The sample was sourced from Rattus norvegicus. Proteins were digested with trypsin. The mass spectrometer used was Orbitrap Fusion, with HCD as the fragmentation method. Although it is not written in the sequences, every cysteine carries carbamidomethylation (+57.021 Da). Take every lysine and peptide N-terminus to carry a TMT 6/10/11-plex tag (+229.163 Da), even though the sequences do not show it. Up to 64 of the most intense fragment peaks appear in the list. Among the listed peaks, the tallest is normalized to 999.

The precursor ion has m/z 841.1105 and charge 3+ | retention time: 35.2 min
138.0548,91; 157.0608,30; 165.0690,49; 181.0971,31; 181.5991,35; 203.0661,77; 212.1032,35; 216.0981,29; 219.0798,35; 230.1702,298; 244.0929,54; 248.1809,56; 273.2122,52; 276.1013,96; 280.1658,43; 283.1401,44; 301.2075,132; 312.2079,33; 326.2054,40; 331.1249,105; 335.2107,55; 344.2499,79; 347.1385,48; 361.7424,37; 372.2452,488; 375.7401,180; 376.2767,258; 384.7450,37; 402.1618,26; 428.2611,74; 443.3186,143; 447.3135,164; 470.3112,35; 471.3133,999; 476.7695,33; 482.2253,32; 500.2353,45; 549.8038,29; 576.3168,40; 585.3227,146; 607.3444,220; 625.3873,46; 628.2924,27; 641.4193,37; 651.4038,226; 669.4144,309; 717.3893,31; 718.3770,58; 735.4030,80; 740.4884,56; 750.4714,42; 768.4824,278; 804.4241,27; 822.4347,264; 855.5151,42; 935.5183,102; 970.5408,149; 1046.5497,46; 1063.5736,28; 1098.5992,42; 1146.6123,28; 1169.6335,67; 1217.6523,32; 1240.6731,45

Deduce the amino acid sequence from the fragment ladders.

The precursor at m/z 841.1105, charge 3+, has a neutral mass of 2520.310 Da.

From the C-terminus, the y series, with water plus one proton (19.018) as its origin:
y1 376.2767: +357.2589 = K(+229.16)
y2 447.3135: +71.0368 = A
y3 607.3444: +160.0309 = C(+57.02)
y4 735.4030: +128.0586 = Q
y5 822.4347: +87.0317 = S
y6 935.5183: +113.0836 = L/I
y7 1063.5736: +128.0553 = Q
Intact peptide (MH+) less the final y ion: 1457.74 = unidentified residues

b ions: N-terminus first, starting mass one proton (1.007):
b1 301.2075: +300.2002 = A with the terminal +229.16
b2 372.2452: +71.0377 = A
b3 471.3133: +99.0681 = V
b5 669.4144: +198.1011 = a gap, perhaps P + T
b6 768.4824: +99.0680 = V
b7 855.5151: +87.0327 = S
b8 970.5408: +115.0257 = D
b9 1098.5992: +128.0584 = Q
b10 1169.6335: +71.0343 = A
b11 1240.6731: +71.0396 = A

b 1240.6731 plus y 1063.5736 differs from the neutral mass plus two protons by 218.08 = a gap, perhaps A + M(+15.99), or M + S

Putting the steps together: AAV[198.1011 Da]VSDQAA[218.08 Da]QLSQCAK. This is not a full sequence. Any L could be I.

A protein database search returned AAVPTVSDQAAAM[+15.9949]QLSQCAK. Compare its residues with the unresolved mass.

198.1011: PT, 198.100 by calculation
218.08: AM[+15.9949], 218.073 by calculation
Calculated mass 2520.308 Da; observed 2520.310 Da.

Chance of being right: 99%
Fragment annotation:
m/z 203.0661: int(SD)
m/z 216.0981: int(SQ)
m/z 219.0798: int(AM[+15.9949])
m/z 230.1702: tag ion
m/z 244.0929: int(DQ)
m/z 273.2122: a1
m/z 276.1013: int(M[+15.9949]Q)
m/z 301.2075: b1
m/z 331.1249: int(SDQ)
m/z 344.2499: a2
m/z 347.1385: int(AM[+15.9949]Q)
m/z 372.2452: b2
m/z 376.2767: y1
m/z 402.1618: int(SDQA)
m/z 443.3186: a3
m/z 447.3135: y2
m/z 471.3133: b3
m/z 500.2353: int(PTVSD)
m/z 607.3444: y3
m/z 628.2924: int(PTVSDQ)
m/z 641.4193: a5
m/z 651.4038: b5-H2O
m/z 669.4144: b5
m/z 717.3893: y4-H2O
m/z 718.3770: y4-NH3
m/z 735.4030: y4
m/z 740.4884: a6
m/z 750.4714: b6-H2O
m/z 768.4824: b6
m/z 804.4241: y5-H2O
m/z 822.4347: y5
m/z 855.5151: b7
m/z 935.5183: y6
m/z 970.5408: b8
m/z 1046.5497: y7-NH3
m/z 1063.5736: y7
m/z 1098.5992: b9
m/z 1146.6123: y8-CH4SO
m/z 1169.6335: b10
m/z 1217.6523: y9-CH4SO
m/z 1240.6731: b11